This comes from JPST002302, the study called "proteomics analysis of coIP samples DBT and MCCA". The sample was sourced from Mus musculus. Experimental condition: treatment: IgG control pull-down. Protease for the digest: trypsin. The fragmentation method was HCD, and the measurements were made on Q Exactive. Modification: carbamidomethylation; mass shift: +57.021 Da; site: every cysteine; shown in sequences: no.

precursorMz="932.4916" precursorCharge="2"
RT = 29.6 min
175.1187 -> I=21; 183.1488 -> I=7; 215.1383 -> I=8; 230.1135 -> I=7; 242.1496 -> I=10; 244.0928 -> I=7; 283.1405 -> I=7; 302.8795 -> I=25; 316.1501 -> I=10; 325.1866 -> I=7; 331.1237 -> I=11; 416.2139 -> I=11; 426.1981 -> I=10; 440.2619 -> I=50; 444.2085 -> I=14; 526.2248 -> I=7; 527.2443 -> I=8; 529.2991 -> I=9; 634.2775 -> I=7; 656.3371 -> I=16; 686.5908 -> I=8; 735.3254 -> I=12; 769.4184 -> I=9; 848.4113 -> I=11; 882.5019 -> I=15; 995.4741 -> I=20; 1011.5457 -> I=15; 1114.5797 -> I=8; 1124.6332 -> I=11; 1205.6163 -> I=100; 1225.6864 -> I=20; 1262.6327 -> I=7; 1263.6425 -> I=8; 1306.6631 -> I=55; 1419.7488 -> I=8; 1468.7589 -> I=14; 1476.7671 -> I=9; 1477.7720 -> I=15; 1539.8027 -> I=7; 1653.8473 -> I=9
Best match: LPNANETLELLSEPPAR [99%]
PTMs: none
Elemental formula: C81H134N22O28
Error: -2.8 ppm
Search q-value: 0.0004
From protein: Titin (Ttn, A2ASS6)
Position in protein: 3480-3496
Observed mass: 1862.969 Da
Order taken from the database: L1-P2, N5-E6, S12-E13, P14-A16
Ion assignments:
440.2619	y4
175.1187	y1
1225.6864	y11
656.3371	y6
882.5019	y8
1011.5457	y9
1468.7589	y13
1124.6332	y10
769.4184	y7
1653.8473	y15
526.2248	PNANE internal
325.1866	b3
183.1488	a2
1539.8027	y14
283.1405	PNA internal
Apparently also in the isolation window: LSDAGITPLFLTSQEDR, 2+, precursor 931.98. Ions: b3 316.1501, b5 444.2085, y5 634.2775, y6 735.3254, y7 848.4113, y8 995.4741, y10 1205.6163, y11 1306.6631, y12 1419.7488, y13 1476.7671